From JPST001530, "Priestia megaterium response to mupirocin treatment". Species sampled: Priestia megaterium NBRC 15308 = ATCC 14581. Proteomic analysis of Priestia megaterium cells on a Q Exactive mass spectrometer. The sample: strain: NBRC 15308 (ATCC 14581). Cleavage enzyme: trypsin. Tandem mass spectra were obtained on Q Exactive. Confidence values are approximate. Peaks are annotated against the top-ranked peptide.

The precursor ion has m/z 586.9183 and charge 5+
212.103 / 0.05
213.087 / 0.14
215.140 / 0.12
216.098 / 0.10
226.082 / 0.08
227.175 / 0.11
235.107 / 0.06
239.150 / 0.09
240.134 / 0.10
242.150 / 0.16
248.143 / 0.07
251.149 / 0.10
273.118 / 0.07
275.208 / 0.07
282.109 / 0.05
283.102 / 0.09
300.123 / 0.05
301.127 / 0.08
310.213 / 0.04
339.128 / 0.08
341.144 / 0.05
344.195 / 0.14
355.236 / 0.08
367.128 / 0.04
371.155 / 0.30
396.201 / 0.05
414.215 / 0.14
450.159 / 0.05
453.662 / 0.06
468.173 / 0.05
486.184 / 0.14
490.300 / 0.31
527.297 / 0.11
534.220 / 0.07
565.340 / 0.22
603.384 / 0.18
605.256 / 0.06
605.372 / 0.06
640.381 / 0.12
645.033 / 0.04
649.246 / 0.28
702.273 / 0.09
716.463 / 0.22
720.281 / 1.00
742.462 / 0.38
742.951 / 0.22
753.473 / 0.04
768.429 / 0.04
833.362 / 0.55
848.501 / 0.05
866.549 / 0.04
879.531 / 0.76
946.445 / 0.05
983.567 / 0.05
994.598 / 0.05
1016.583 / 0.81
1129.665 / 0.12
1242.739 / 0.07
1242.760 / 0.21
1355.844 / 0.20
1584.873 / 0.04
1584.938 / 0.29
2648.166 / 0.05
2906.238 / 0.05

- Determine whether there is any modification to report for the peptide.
  None to report.

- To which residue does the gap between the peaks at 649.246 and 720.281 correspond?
  Gap of 71.035 observed, consistent with residue mass 71.037 for alanine (A).

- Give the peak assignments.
  213.087 is b_2 | 215.140 is int. LT | 216.098 is int. SQ | 227.175 is int. LL | 235.107 is int. YA | 242.150 is int. GAL | 251.149 is int. LH | 273.118 is int. TGN | 275.208 is y_2 | 282.109 is b_3-H2O | 300.123 is b_3 | 301.127 is int. HY | 339.128 is b_4-H2O | 344.195 is int. SQK | 355.236 is int. GALL | 371.155 is int. PSGE | 414.215 is int. LHY | 468.173 is b_5-H2O | 486.184 is b_5 | 490.300 is y_4 | 527.297 is int. LLHY | 534.220 is int. PSGEY | 565.340 is y_9(2+) | 603.384 is y_5 | 605.256 is int. PSGEYA | 649.246 is b_6 | 702.273 is b_7-H2O | 716.463 is y_6 | 720.281 is b_7 | 742.462 is y_13(2+) | 833.362 is b_8 | 848.501 is y_15-NH3(2+) | 879.531 is y_7 | 946.445 is b_9 | 1016.583 is y_8 | 1129.665 is y_9 | 1242.760 is y_10 | 1355.844 is y_11 | 1584.938 is y_14

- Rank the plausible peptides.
  1. DPSGEYALLTGNQTGALLLHYLLSQKK - secure

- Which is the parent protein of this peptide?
  Phosphoglucomutase (pgcA, A0A0B6AJ53), residues 317 to 343.

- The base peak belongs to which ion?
  That peak, m/z 720.281, is b_7: the first 7 residues (DPSGEYA), charge 1+.

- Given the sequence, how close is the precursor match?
  The calculated value is m/z 586.9183, and the resulting error is +0.1 ppm.